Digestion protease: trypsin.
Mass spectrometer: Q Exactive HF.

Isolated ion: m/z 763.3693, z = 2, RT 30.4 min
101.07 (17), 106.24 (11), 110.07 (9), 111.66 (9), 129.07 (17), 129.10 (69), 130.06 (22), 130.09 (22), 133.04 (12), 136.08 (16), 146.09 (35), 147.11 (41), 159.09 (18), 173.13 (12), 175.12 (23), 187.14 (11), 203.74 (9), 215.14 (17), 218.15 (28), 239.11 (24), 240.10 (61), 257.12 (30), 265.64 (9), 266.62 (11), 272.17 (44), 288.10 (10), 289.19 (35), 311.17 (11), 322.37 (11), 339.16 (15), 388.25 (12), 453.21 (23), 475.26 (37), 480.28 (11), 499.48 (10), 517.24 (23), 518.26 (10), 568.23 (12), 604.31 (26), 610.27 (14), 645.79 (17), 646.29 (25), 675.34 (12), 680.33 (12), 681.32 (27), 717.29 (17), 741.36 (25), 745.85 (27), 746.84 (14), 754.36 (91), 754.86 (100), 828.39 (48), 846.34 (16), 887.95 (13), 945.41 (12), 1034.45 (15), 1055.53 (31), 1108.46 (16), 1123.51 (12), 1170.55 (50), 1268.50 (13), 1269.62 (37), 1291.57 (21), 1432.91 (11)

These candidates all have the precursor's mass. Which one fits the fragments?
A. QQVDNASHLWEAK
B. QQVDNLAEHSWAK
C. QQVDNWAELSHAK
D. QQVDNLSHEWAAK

D
Matched b and y ions by option: 6 for A, 7 for B, 6 for C and 11 for D.

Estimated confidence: 90%
Peak labels: 101.07 a1, 110.07 H immonium, 129.10 y1-H2O, 130.09 y1-NH3, 147.11 y1, 159.09 W immonium, 218.15 y2, 239.11 b2-H2O, 240.10 b2-NH3, 257.12 b2, 289.19 y3, 339.16 b3-NH3, 453.21 b4-H2O, 475.26 y4, 517.24 b9-H2O^2, 568.23 b5-NH3, 604.31 y5, 610.27 b10-H2O^2, 645.79 b11-H2O^2, 646.29 b11-NH3^2, 680.33 b6-H2O, 681.32 b6-NH3, 741.36 y6, 754.36 parent-H2O^2, 754.86 parent-NH3^2, 828.39 y7, 1034.45 b9-NH3, 1055.53 y9, 1170.55 y10, 1269.62 y11, 1291.57 b11-NH3
Probably mixed in: RMEANDEVYC(+57.02)LK (2+), giving 717.29 b6, 846.34 b7, 945.41 b8, 1108.46 b9, 1268.50 b10